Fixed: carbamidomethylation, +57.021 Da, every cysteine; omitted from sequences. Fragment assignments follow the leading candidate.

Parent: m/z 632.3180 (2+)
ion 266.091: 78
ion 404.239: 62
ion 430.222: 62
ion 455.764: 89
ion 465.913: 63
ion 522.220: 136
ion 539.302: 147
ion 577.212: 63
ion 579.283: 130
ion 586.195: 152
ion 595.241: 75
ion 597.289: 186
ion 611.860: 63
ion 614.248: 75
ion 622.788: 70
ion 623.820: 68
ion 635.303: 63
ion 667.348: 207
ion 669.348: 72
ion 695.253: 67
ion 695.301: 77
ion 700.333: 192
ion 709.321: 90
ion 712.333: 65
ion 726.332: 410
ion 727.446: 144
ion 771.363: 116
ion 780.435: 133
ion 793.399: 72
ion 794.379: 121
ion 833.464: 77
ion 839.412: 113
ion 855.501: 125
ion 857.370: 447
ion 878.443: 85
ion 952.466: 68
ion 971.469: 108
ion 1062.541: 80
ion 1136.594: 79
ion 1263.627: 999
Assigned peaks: y5 (667.348) | y6 (780.435) | b5 (597.289) | b6 (726.332) | b7 (857.370) | b5-H2O (579.283) | precursor (1263.627)
Putative peptide: [Gln->pyro-Glu]-QEDKLEMLFK (90%)
Modifications: cyclisation to pyroglutamate on the N-terminus; Molecular formula: C57H90N12O18S; Calculated mass: 1262.6217 Da; Precursor error: -0.2 ppm; Cleavages seen: 4 of 9; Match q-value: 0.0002; Source protein: SEC24 homolog C, COPII coat complex component (Sec24c, G3X972); Residues: 1056-1065; Protein's organism: Mus musculus; Precursor neutral mass: 1262.621 Da

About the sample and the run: The sample derives from Mus musculus. Proteins were digested with trypsin. The instrument was timsTOF Pro. Multiply charged fragments may be listed at their singly charged m/z, since the data were charge-deconvoluted.